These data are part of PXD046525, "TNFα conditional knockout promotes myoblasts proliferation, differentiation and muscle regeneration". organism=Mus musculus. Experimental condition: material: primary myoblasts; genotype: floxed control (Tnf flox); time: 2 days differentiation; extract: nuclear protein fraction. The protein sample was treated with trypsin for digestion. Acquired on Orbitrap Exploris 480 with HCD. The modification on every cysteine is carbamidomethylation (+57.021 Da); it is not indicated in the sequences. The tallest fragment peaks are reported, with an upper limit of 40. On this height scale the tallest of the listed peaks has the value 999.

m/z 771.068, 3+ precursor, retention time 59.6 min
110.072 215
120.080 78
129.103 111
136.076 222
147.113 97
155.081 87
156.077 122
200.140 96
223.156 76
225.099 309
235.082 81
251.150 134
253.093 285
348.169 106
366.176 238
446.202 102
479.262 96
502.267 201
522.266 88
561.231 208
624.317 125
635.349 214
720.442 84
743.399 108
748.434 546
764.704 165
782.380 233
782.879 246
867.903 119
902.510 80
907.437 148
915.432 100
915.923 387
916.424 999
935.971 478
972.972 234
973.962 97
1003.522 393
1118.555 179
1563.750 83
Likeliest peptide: HLGVDLLPGYQDPYSGHTLTK
Conf.: 90%
Lower-ranked matches: n/a
PTMs: none | Chemical formula: C105H159N27O32 | Theoretical neutral mass: 2310.1644 Da | Cleavages seen: 9 of 20 | From protein: Inactive glycosyltransferase 25 family member 3 (Cercam, A3KGW5) | Protein positions: 363-383
Fragment ions: 110.072 is immonium H; 129.103 is y1-H2O; 136.076 is immonium Y; 147.113 is y1; 155.081 is int PG; 223.156 is a2; 251.150 is b2; 446.202 is int PGYQ; 502.267 is y9(2+); 522.266 is b5; 561.231 is int PGYQD; 635.349 is b6; 720.442 is a7; 743.399 is y7; 748.434 is b7; 782.380 is y14(2+); 782.879 is y14(2+) 13C; 902.510 is b9; 916.424 is b17-H2O(2+); 1003.522 is y9; 1118.555 is y10; 1563.750 is y14